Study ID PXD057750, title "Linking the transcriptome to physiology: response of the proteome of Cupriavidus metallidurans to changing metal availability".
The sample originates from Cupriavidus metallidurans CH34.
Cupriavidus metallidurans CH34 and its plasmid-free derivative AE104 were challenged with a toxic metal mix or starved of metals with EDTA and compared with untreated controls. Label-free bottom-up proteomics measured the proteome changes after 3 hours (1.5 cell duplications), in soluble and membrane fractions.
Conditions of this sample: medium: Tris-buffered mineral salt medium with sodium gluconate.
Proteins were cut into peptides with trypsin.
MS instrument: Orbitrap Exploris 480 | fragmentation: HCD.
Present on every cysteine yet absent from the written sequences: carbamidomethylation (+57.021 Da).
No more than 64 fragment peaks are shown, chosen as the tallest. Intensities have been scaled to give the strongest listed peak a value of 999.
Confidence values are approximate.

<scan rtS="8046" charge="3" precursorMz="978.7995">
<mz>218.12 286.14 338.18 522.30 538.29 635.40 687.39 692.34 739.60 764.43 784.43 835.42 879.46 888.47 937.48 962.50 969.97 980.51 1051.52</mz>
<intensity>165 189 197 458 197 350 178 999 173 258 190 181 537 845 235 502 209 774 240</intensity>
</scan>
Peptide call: LQSEGVYVLFAPTESDM(+15.99)YPVPQEYR (weak)
Observed mass: 2933.377 Da
Fragment ions:
286.14: int(EGV)
338.18: y(2)
692.34: y(5)
888.47: y(7)
1051.52: y(8)